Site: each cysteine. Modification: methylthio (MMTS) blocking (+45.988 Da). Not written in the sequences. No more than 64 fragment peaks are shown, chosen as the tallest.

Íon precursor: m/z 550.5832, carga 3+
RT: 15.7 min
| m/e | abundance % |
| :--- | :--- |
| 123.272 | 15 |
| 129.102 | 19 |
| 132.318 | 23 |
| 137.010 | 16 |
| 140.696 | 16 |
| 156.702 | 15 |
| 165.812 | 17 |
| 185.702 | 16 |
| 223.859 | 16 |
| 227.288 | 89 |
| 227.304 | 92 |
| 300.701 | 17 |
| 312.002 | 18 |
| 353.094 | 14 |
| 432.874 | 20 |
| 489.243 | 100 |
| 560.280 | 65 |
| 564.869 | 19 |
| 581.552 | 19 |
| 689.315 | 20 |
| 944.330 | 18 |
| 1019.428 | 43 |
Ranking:
  KTENESTGGDAAGGNNK [90%]
Elemental formula: C63H104N22O30
Monoisotopic mass: 1648.7289 Da
Precursor mass error: -0.7 ppm
Cleavages seen: 4 of 16
Neutral mass: 1648.728 Da
Labelled peaks: 489.24 y5; 560.28 y6; 689.32 b6; 1019.43 b10; 129.10 y1-H2O

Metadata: Sample origin: Arabidopsis thaliana. Experimental condition: strain: Col-0; material: seedlings, 7-day-old; extract: streptavidin pull-down of biotinylated proteins, on-bead trypsin digest. Enzymatic digestion was performed using trypsin. The peptide ions were fragmented by HCD; the mass spectrometer was Orbitrap Exploris 480.